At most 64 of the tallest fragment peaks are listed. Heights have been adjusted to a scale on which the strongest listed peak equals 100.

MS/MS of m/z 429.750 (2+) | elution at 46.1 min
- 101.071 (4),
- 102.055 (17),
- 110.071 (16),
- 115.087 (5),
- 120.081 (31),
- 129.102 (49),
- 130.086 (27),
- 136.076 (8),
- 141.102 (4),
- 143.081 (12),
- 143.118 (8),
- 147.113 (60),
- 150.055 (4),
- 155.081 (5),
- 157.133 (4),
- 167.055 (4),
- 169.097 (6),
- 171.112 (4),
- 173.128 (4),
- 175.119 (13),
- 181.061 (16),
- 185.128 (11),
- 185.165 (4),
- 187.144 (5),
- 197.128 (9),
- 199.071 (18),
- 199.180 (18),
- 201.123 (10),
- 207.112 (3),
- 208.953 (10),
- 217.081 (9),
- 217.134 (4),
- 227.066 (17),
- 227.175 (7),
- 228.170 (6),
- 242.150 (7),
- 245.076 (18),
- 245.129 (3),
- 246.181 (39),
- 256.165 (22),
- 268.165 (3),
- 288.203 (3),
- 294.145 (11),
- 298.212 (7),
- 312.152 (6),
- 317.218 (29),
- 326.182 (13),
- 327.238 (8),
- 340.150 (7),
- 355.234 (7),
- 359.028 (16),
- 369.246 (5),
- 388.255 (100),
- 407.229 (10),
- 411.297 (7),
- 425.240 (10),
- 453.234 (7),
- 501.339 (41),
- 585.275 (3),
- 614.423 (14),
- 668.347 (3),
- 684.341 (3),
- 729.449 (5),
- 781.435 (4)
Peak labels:
102.055 → a(1)
115.087 → internal AA-CO
129.102 → y(1)-H2O
130.086 → y(1)-NH3
143.081 → internal AA
143.118 → internal AV-CO
147.113 → y(1)
157.133 → internal IA-CO
171.112 → internal AV
185.128 → internal IA
199.180 → internal LI-CO
217.081 → a(2)
227.066 → b(2)-H2O
227.175 → internal LI
228.170 → y(2)-H2O
242.150 → internal AAV
245.076 → b(2)
246.181 → y(2)
256.165 → internal IAA
298.212 → internal LIA
317.218 → y(3)
340.150 → b(3)-H2O
355.234 → internal IAAV
369.246 → internal LIAA
388.255 → y(4)
453.234 → b(4)-H2O
501.339 → y(5)
614.423 → y(6)
729.449 → y(7)
Assignment: EDLIAAVK (confidence 99%)
Elemental formula: C38H67N9O13
Cleavages seen: 7 of 7
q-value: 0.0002
Protein's organism: Drosophila melanogaster
Neutral mass: 857.485 Da
Residues whose order the peaks leave open: none

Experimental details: The sample is from Drosophila melanogaster. The proteins had been digested by trypsin. Instrument: Q Exactive, HCD.